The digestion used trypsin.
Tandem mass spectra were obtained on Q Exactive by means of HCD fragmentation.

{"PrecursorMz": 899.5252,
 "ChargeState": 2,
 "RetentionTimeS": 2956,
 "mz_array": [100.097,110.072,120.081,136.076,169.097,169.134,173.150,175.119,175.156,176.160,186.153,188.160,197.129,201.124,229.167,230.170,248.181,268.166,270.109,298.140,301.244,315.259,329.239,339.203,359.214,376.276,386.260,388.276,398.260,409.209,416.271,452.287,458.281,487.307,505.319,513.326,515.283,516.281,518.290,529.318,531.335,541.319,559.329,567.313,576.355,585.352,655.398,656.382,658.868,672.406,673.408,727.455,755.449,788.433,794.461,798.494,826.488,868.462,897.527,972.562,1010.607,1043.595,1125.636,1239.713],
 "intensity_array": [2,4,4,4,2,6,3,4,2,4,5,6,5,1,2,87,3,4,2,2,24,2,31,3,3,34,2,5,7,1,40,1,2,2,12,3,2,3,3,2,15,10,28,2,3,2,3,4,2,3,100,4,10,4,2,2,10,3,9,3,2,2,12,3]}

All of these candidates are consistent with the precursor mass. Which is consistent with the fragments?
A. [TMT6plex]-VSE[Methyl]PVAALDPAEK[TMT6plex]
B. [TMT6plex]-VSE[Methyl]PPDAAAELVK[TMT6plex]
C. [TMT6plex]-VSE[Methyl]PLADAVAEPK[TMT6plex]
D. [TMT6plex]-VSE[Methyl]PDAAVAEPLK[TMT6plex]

A, peptide [TMT6plex]-VSE[Methyl]PVAALDPAEK[TMT6plex]. A count of matched b and y ions gives 17 for A, 7 for B, 9 for C and 6 for D.

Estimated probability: 90%
Annotation:
673.408: y4
230.170: tag ion
416.271: b2
376.276: y1
329.239: b1
559.329: b3
301.244: a1
531.335: a3
1125.636: b9
505.319: y2
826.488: b6
755.449: b5
541.319: b3-H2O
897.527: b7
398.260: b2-H2O
169.134: internal-PV-CO
388.276: a2
197.129: internal-PV
268.166: internal-PVA
656.382: b4
727.455: a5
788.433: y5
339.203: internal-PVAA
576.355: y3
1239.713: y10
972.562: y7
655.398: y4-H2O
567.313: internal-PVAALD
169.097: internal-PA
1010.607: b8
1043.595: y8
798.494: a6
487.307: y2-H2O
298.140: internal-PAE
452.287: internal-PVAAL